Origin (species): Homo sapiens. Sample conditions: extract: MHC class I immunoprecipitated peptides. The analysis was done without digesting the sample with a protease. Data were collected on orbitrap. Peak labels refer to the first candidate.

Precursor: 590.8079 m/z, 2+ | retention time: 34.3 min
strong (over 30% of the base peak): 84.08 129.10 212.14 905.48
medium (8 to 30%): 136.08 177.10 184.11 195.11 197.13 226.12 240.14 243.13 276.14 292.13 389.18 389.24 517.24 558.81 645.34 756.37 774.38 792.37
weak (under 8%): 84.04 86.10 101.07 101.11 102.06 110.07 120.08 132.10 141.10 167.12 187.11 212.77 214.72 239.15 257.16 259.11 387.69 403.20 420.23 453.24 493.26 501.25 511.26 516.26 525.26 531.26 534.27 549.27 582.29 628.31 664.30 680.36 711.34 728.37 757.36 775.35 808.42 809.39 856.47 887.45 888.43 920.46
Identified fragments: 84.08 is imm. K-NH3, 86.10 is imm. L/I, 101.07 is imm. Q, 101.11 is a1, 102.06 is imm. E, 132.10 is y1, 136.08 is imm. Y, 212.14 is b2-CH4SO, 243.13 is y2-H2O, 259.11 is b2-NH3, 276.14 is b2, 389.18 is internal PQY, 389.24 is y3, 453.24 is y7++, 501.25 is b4, 516.26 is b8-H2O++, 525.26 is b8++, 549.27 is internal YQKE, 558.81 is p-CH4SO++, 582.29 is p-NH3++, 645.34 is internal PQYQK, 664.30 is b5, 680.36 is y5, 728.37 is b6-CH4SO, 774.38 is internal PQYQKE, 775.35 is b6-NH3, 792.37 is b6, 808.42 is y6, 856.47 is b7-CH4SO, 887.45 is y7-H2O, 888.43 is y7-NH3, 905.48 is y7, 920.46 is b7
Best hit: KM[+15.9949]PQYQKEL - 99%
Mods: oxidation on M2
Elemental formula: C52H85N13O16S
Calculated monoisotopic mass: 1179.5958 Da
Mass error: +4.6 ppm
Share of listed intensity explained: 54%
Cleavages seen: 7 of 8
Observed mass: 1179.601 Da
Order taken from the database: K1-M2